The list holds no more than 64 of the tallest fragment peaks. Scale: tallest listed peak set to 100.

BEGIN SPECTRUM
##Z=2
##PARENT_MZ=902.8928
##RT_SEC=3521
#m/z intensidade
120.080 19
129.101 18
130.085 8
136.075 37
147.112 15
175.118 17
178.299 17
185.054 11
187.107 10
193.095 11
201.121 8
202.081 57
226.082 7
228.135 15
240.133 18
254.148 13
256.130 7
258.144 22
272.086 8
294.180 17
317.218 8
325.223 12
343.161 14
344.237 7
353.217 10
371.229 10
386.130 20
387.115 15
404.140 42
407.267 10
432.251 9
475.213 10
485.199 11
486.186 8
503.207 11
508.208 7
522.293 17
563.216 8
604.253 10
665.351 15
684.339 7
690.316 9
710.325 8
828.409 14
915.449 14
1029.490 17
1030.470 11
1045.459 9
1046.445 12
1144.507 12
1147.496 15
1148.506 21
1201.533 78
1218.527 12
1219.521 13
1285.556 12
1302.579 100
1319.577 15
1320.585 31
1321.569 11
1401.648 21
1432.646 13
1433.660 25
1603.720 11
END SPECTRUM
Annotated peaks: 1302.579 is y11; 1201.533 is y10; 202.081 is b2; 404.140 is b4; 136.075 is Imm-Y; 258.144 is int(VTG); 1401.648 is y12; 386.130 is b4-18; 120.080 is Imm-F; 240.133 is int(VTG-18); 129.101 is y1-18; 294.180 is y2; 522.293 is y4; 1029.490 is y8; 147.112 is y1; 665.351 is y5; 387.115 is b4-17; 828.409 is y6; 915.449 is y7; 1144.507 is y9; 1285.556 is y11-17; 185.054 is b2-17; 503.207 is b5; 1603.720 is y14; 485.199 is b5-18; 407.267 is y3; 604.253 is b6; 475.213 is a5; 272.086 is b3-17; 201.121 is int(VT); 486.186 is b5-17; 130.085 is y1-17
First choice: SNSDVTGDNSYE(me)DLFK
Estimated probability: 90%
Mods: methylation on E12; Theoretical neutral mass: 1803.7799 Da; Error: -4.9 ppm; Matched intensity: 64%; Bonds covered: 13 of 15; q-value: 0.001; Neutral mass: 1803.771 Da; Order not shown by the fragments: S1-N2, S3-D4

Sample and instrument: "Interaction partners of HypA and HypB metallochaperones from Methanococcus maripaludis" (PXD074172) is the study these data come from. Source organism: Methanococcus maripaludis. Strep-tagged bait proteins purified on Strep-Tactin resin; bait-containing fractions combined and processed (some as gel bands); LC-MS/MS on Orbitrap Fusion Lumos. Conditions of this sample: material: Strep-Tactin affinity-purified protein complexes. The digestion used trypsin. Instrument = Orbitrap Fusion Lumos.